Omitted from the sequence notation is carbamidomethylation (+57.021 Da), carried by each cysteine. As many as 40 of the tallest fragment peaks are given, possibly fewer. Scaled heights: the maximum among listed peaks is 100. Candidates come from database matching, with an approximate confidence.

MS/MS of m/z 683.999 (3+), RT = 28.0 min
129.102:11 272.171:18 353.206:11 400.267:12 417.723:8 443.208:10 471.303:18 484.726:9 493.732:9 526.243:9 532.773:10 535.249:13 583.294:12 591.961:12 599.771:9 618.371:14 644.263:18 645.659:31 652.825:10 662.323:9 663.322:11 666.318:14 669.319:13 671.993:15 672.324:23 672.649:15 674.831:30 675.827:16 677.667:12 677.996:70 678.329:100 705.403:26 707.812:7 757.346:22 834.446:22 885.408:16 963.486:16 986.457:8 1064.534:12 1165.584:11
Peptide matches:
1. DREDQLQTTEESFAKPR (confidence 0.99)
Monoisotopic mass: 2048.9763 Da | Intensity explained: 72% | Bonds covered: 12 of 16 | Precursor neutral mass: 2048.975 Da | Order not fixed by the main ion series: R2-Q5, P16-R17
Fragment assignments: 272.171 [y2] | 400.267 [y3] | 471.303 [y4] | 618.371 [y5] | 705.403 [y6] | 353.206 [y6++] | 834.446 [y7] | 417.723 [y7++] | 963.486 [y8] | 1064.534 [y9] | 532.773 [y9++] | 1165.584 [y10] | 583.294 [y10++] | 645.659 [y16+++] | 644.263 [b5] | 757.346 [b6] | 885.408 [b7] | 443.208 [b7++] | 986.457 [b8] | 493.732 [b8++] | 484.726 [b8-H2O++] | 535.249 [b9-H2O++] | 599.771 [b10-H2O++] | 707.812 [b12-H2O++] | 677.996 [prec-H2O+++] | 678.329 [prec-NH3+++]

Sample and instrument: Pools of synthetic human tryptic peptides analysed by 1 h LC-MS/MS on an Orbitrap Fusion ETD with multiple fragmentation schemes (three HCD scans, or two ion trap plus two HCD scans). Experimental condition: run type: standard. The experiment used HCD for fragmentation. The sample consists of synthetic peptides.